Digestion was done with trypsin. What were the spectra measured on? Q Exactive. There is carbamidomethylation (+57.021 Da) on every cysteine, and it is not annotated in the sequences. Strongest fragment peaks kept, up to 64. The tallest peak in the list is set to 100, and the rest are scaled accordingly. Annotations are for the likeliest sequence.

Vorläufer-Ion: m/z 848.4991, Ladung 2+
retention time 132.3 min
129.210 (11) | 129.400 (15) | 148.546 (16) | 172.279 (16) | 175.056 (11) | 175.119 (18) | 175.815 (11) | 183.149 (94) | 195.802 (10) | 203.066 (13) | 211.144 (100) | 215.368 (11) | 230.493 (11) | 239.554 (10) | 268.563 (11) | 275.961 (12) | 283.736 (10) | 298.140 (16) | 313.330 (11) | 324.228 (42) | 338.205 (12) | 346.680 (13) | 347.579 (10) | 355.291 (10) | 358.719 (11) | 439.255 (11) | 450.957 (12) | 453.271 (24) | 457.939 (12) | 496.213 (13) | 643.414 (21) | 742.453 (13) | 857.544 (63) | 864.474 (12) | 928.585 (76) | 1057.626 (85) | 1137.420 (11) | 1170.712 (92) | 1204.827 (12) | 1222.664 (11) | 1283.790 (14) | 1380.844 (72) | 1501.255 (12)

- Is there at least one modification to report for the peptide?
  No.

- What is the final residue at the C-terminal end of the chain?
  Arginine, symbol R.

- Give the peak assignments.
  175.119 -> y1, 183.149 -> int LP-CO, 203.066 -> b2, 211.144 -> int LP, 298.140 -> b3-H2O, 324.228 -> int LPL, 453.271 -> int PLLE, 643.414 -> y5, 857.544 -> y7, 928.585 -> y8, 1057.626 -> y9, 1170.712 -> y10, 1283.790 -> y11, 1380.844 -> y12

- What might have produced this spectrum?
  DSLPLLEATILEILR (0.99)

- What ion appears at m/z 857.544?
  Assignment for m/z 857.544: y7, i.e. the last 7 residues (TILEILR), charge 1+.

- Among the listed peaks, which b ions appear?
  b2.

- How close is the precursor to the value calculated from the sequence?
  Calculation gives m/z 848.4982, hence an error of +1.1 ppm.

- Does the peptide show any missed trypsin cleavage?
  None.